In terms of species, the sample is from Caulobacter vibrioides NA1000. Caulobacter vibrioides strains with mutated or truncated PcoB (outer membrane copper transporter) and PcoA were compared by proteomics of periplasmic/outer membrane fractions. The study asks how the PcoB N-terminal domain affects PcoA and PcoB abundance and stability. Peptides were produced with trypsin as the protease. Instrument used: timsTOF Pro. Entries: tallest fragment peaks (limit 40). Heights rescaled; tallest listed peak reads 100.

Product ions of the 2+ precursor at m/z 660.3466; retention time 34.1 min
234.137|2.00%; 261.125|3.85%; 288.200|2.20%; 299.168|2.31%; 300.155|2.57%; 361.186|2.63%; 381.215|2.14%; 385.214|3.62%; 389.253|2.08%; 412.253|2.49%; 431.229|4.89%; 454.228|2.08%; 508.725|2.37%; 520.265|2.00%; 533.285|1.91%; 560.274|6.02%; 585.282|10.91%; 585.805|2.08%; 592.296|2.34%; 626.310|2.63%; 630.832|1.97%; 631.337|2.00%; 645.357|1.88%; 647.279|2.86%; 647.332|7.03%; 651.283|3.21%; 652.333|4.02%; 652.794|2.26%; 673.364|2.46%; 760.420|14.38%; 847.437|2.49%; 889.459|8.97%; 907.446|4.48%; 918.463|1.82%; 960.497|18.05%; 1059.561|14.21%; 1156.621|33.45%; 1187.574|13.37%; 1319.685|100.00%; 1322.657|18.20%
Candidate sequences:
#1 YPVAEIEETIR: 99%
Mods: none
Elemental formula: C59H94N14O20
Mass error: +1.3 ppm
Matched intensity: 69%
Source protein: Metal-dependent hydrolase (CCNA_01406, A0A0H3C6G1)
Taxon: Caulobacter vibrioides
Observed mass: 1318.679 Da
Order not shown by the fragments: I10-R11
Matched peaks: y2+ (288.200), y3+ (389.253), y5+ (647.332), y6+ (760.420), y7+ (889.459), y8+ (960.497), y9+ (1059.561), y10+ (1156.621), b2+ (261.125), b4+ (431.229), b5+ (560.274), b6+ (673.364), a6+ (645.357), precursor+ (1319.685), internal VAE (300.155)